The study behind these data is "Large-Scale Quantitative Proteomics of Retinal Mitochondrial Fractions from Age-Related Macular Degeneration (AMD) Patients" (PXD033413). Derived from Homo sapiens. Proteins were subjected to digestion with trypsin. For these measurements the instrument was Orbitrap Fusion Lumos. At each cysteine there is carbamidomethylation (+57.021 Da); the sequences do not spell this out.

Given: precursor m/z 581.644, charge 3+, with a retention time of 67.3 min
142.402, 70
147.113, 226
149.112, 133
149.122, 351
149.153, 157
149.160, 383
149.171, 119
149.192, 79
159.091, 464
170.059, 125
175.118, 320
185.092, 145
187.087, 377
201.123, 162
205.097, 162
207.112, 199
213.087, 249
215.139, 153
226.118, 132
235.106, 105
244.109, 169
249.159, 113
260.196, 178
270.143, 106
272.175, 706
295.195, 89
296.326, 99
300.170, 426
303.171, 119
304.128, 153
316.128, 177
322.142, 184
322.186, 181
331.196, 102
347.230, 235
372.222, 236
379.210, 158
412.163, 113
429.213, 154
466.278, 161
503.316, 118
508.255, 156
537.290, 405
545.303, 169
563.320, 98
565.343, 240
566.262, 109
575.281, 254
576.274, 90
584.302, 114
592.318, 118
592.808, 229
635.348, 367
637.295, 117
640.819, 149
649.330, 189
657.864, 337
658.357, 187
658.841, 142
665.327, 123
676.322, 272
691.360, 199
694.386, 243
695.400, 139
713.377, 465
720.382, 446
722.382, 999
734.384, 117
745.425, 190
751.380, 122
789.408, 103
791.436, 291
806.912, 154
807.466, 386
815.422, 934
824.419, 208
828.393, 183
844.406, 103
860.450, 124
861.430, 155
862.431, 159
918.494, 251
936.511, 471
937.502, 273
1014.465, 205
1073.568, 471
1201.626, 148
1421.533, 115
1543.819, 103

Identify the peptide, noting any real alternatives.
LWELQHEIEVYRK
Match probability: 0.99

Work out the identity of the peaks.
722.382 = y11^2, 815.422 = y12^2, 272.175 = a2, 1073.568 = y8, 936.511 = y7, 713.377 = y11-18^2, 159.091 = immonium W, 300.170 = b2, 537.290 = y8^2, 807.466 = y6, 657.864 = y10^2, 918.494 = y7-18, 694.386 = y5, 565.343 = y4, 592.808 = y9-17^2, 147.113 = y1, 316.128 = internal WE, 466.278 = y3, 379.210 = internal LQH, 806.912 = y12-17^2, 429.213 = b3, 1201.626 = y9, 592.318 = y9-18^2, 789.408 = b6-18

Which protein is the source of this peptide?
Fatty-acid amide hydrolase 1 (FAAH, O00519), residues 444 to 456.